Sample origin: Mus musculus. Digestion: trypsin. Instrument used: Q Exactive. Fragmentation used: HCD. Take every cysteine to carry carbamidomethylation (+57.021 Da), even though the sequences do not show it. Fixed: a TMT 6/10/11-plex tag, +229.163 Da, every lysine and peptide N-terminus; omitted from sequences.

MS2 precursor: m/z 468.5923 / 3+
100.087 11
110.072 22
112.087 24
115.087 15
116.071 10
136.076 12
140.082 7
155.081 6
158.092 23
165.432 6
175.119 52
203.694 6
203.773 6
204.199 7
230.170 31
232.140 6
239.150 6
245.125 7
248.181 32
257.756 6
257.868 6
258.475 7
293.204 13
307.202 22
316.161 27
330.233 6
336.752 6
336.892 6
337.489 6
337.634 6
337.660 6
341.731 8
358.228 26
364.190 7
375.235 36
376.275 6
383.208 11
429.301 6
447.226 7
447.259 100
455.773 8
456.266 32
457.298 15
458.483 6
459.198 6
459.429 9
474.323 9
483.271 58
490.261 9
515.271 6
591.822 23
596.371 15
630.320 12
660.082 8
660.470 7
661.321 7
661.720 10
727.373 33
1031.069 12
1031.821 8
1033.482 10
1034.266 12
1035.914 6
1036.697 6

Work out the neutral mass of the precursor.
That works out to 1402.755 Da: (m/z − 1.00728) × 3.

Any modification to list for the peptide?
Modified: yes (oxidation on M6).

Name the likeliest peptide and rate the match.
* QVRPGM[+15.9949]DLSR (very strong, 98%)

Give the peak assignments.
112.087,imm. R-NH3
158.092,y1-NH3
175.119,y1
230.170,cleaved tag
245.125,y2-NH3
307.202,b3 2+
330.233,a1
358.228,b1
375.235,y3
429.301,a2
447.259,prec-CH4SO 3+
457.298,b2
490.261,y4
515.271,b7 2+
596.371,b3-NH3
630.320,y6-CH4SO
727.373,y7-CH4SO

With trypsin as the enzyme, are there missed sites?
Zero.

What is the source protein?
Oxysterol-binding protein-related protein 8 (Osbpl8, B9EJ86), residues 413 to 422.